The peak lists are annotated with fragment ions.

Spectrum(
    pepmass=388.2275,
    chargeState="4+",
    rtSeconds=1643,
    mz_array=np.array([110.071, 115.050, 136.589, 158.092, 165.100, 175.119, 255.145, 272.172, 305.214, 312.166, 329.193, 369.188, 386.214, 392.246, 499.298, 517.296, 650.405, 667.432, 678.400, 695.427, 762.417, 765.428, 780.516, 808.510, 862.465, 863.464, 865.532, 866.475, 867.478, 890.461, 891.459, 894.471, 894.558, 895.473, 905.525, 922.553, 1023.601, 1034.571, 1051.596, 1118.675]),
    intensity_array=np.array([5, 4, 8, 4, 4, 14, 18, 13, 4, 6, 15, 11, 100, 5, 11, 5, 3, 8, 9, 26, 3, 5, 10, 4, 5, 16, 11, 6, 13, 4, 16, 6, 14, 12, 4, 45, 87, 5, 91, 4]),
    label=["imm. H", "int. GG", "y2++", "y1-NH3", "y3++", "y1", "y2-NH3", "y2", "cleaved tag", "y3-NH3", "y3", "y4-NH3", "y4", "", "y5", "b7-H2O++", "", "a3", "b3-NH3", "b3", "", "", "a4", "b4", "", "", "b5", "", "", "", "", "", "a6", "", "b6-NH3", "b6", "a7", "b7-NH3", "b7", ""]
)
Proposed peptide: (tmtpro)-RPHIGGELGGPR
Confidence: strong
Other possibilities: (tmtpro)-RPHLGGELGGPR, very weak
Leucine and isoleucine cannot be told apart here.
Modified residues: a TMTpro tag on the N-terminus; Cleavages seen: 9 of 11; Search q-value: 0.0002; Neutral mass: 1548.881 Da; Order not shown by the fragments: R1-H3

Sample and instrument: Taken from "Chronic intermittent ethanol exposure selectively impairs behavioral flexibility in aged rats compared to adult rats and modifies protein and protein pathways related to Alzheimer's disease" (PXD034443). Sample from Rattus norvegicus. Digest: trypsin. The instrument was Q Exactive HF.